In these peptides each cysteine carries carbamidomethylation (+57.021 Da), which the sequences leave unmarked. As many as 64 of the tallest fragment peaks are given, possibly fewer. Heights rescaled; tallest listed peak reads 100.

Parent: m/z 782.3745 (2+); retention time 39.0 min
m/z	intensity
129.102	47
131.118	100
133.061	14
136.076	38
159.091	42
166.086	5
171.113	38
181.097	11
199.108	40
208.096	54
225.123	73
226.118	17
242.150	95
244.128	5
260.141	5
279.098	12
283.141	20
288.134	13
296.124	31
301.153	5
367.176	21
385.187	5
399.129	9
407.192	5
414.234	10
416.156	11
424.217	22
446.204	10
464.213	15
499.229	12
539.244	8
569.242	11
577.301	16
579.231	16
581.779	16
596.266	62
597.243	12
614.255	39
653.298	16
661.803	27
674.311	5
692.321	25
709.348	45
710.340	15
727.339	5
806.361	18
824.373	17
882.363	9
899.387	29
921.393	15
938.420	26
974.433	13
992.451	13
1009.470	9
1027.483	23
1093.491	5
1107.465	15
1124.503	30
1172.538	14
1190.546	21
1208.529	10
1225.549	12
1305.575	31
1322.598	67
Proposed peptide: LQPTWNDLGDKYN 99%
Chemical formula: C70H102N18O23
Calculated monoisotopic mass: 1562.7365 Da
Precursor mass error: -1.3 ppm
Explained intensity: 67%
Backbone bonds with an ion: 11 of 12
From protein: Thioredoxin domain-containing protein 5 (TXNDC5, Q8NBS9)
Protein positions: 95-107
Species: Homo sapiens
Precursor neutral mass: 1562.734 Da
Residues whose order the peaks leave open: L1-Q2
Peak annotations:
| m/z | ion |
|---|---|
| 133.061 | y1 |
| 296.124 | y2 |
| 424.217 | y3 |
| 539.244 | y4 |
| 596.266 | y5 |
| 709.348 | y6 |
| 824.373 | y7 |
| 938.420 | y8 |
| 1124.503 | y9 |
| 1225.549 | y10 |
| 1322.598 | y11 |
| 661.803 | y11(2+) |
| 242.150 | b2 |
| 279.098 | y2-17 |
| 407.192 | y3-17 |
| 692.321 | y6-17 |
| 806.361 | y7-18 |
| 921.393 | y8-17 |
| 1107.465 | y9-17 |
| 1208.529 | y10-17 |
| 1305.575 | y11-17 |
| 225.123 | b2-17 |
| 171.113 | internal-LG |
| 181.097 | internal-PT-18 |
| 199.108 | internal-PT |
| 226.118 | internal-QP |
| 244.128 | internal-DK |
| 260.141 | internal-TW-28 |
| 288.134 | internal-TW |
| 301.153 | internal-GDK |
| 367.176 | internal-PTW-18 |
| 385.187 | internal-PTW |
| 414.234 | internal-LGDK |
| 416.156 | internal-WND |
| 464.213 | internal-GDKY |
| 499.229 | internal-PTWN |
| 614.255 | internal-PTWND |
| 727.339 | internal-PTWNDL |
| 136.076 | imm(Y) |
| 159.091 | imm(W) |

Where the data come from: The sample derives from Homo sapiens. Ion dissociation was performed by HCD.